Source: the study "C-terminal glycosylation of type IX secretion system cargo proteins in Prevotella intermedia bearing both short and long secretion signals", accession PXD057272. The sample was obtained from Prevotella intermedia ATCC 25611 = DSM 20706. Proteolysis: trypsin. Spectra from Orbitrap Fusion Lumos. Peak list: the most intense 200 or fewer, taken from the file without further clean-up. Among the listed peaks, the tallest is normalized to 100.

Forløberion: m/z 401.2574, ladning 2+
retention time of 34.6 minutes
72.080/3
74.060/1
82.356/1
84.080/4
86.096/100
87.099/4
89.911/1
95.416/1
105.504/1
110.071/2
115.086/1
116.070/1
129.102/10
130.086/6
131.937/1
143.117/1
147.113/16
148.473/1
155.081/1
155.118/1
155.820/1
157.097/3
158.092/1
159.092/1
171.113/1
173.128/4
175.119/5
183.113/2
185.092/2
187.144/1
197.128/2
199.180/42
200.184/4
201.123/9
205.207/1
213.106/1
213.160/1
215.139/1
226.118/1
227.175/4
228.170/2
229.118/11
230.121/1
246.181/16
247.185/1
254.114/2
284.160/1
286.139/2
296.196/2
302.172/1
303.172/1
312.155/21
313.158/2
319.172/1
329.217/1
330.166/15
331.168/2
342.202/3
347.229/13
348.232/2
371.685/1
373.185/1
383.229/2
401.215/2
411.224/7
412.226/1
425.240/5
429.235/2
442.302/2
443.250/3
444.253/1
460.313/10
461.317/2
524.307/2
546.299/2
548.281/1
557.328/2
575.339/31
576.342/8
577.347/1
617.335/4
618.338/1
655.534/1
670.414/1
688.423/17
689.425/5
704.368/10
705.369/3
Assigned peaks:
- V immonium, 72.080
- T immonium, 74.060
- K-NH3 immonium, 84.080
- L/I immonium, 86.096
- L/I immonium isotope, 87.099
- y1-H2O, 129.102
- y1-NH3, 130.086
- y1, 147.113
- TV-CO internal, 173.128
- TV-H2O internal, 183.113
- LT-CO internal, 187.144
- LT-H2O internal, 197.128
- a2, 199.180
- a2 isotope, 200.184
- TV internal, 201.123
- LT internal, 215.139
- b2, 227.175
- y2-H2O, 228.170
- ID internal, 229.118
- ID internal isotope, 230.121
- y2, 246.181
- y2 isotope, 247.185
- DLT-H2O internal, 312.155
- DLT-H2O internal isotope, 313.158
- y3-H2O, 329.217
- DLT internal, 330.166
- DLT internal isotope, 331.168
- b3, 342.202
- y3, 347.229
- y3 isotope, 348.232
- DLTV internal, 429.235
- y4-H2O, 442.302
- IDLT internal, 443.250
- IDLT internal isotope, 444.253
- y4, 460.313
- y4 isotope, 461.317
- y5-H2O, 557.328
- y5, 575.339
- y5 isotope, 576.342
- y5 2nd isotope, 577.347
- y6-H2O, 670.414
- y6, 688.423
- y6 isotope, 689.425
Candidates, best first:
1. LIDLTVK - 0.99
Monoisotopic mass: 800.5008 Da
Matched intensity: 83%
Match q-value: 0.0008
Neutral mass: 800.500 Da
Order not shown by the fragments: none